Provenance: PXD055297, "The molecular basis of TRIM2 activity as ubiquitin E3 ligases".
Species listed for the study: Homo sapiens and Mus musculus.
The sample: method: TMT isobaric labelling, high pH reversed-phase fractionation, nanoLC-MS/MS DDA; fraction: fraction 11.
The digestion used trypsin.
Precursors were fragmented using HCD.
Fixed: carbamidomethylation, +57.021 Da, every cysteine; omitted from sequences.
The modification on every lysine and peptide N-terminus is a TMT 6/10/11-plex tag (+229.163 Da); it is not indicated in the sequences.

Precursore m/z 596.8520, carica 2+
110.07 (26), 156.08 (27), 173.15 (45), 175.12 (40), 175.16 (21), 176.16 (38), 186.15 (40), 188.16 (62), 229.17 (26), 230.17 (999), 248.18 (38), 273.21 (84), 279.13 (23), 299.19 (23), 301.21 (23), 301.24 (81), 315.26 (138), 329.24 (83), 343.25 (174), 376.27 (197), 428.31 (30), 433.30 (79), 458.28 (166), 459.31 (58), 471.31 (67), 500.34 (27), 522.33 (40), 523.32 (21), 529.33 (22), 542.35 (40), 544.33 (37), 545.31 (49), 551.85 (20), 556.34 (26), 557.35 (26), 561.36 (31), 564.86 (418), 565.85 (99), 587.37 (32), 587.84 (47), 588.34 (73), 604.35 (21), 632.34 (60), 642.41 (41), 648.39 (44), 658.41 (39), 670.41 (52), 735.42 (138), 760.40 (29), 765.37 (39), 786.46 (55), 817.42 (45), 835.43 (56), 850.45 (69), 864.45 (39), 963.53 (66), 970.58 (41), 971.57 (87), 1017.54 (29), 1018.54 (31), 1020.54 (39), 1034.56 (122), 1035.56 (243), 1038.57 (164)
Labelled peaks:
tag ion 230.17
y(1)+ 376.27
b(1)+ 343.25
b(2)+ 458.28
y(5)+ 735.42
a(1)+ 315.26
y(2)+ 433.30
p-NH3++ 588.34
y(6)+ 850.45
b(4)+ 632.34
b(3)+ 545.31
p-H2O++ 587.84
b(6)+ 817.42
y(4)+ 648.39
y(3)-NH3+ 544.33
y(3)+ 561.36
b(5)+ 760.40
a(4)+ 604.35
Ranking:
#1 LDSSQGK (prob. 99%)
Monoisotopic mass: 1191.6865 Da
Backbone bonds with an ion: 6 of 6
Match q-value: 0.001
Source protein: Ligand dependent nuclear receptor corepressor (Lcor, A0A571BF12)
Residues: 1683-1689
Organism: Mus musculus
Measured neutral mass: 1191.689 Da
Stretches of unproven order: none